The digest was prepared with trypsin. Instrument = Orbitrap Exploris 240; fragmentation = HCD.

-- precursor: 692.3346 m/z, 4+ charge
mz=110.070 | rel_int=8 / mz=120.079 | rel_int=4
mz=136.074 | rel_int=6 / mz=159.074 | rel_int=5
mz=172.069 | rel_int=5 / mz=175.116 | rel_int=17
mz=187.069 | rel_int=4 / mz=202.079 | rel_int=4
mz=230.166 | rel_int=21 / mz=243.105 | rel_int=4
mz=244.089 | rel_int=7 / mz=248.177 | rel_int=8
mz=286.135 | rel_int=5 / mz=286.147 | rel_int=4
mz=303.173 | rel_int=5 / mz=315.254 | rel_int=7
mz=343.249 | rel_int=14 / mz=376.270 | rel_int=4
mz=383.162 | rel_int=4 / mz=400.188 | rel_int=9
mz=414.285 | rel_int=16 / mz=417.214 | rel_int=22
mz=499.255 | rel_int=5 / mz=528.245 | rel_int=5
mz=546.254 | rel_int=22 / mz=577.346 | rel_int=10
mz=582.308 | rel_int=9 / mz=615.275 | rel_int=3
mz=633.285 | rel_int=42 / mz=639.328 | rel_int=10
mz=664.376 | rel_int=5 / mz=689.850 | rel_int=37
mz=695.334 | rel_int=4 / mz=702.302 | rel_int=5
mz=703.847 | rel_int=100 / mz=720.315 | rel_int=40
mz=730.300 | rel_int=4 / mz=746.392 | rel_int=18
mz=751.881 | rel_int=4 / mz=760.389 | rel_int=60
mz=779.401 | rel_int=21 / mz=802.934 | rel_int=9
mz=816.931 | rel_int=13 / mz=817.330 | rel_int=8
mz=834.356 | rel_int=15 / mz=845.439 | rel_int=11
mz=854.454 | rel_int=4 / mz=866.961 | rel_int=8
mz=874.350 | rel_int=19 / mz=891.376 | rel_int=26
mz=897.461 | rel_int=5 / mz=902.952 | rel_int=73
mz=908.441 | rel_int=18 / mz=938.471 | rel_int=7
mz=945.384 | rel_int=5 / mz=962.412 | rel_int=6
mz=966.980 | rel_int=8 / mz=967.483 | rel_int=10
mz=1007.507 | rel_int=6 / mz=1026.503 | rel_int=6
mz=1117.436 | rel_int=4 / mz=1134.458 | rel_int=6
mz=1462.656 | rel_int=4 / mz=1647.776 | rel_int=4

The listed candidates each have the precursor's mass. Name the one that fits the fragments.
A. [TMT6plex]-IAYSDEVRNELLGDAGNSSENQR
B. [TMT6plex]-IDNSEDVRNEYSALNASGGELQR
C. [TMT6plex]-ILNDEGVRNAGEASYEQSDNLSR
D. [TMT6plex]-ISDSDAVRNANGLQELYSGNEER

Candidate A. Ion types: b and y; matched: 26 for A, 4 for B, 2 for C and 2 for D.

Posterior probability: 99%
Fragment matches: 175.116 = y_1; 303.173 = y_2; 417.214 = y_3; 546.254 = y_4; 633.285 = y_5; 720.315 = y_6; 834.356 = y_7; 891.376 = y_8; 962.412 = y_9; 1134.458 = y_11; 343.249 = b_1; 414.285 = b_2; 577.346 = b_3; 664.376 = b_4; 779.401 = b_5; 908.441 = b_6; 1007.507 = b_7; 582.308 = b_8^2; 639.328 = b_9^2; 703.847 = b_10^2; 760.389 = b_11^2; 816.931 = b_12^2; 845.439 = b_13^2; 902.952 = b_14^2; 938.471 = b_15^2; 966.980 = b_16^2; 286.147 = y_2-17; 400.188 = y_3-17; 528.245 = y_4-18; 615.275 = y_5-18; 702.302 = y_6-18; 817.330 = y_7-17; 874.350 = y_8-17; 945.384 = y_9-17; 1117.436 = y_11-17; 695.334 = b_10-17^2; 751.881 = b_11-17^2; 315.254 = a_1; 159.074 = internal-DA-28; 172.069 = internal-GN; 187.069 = internal-DA; 202.079 = internal-NS; 243.105 = internal-NQ; 244.089 = internal-NE; 286.135 = internal-LGD; 499.255 = internal-EVRN; 136.074 = Imm-Y; 230.166 = whole tag; 967.483 = b_16^2 M+1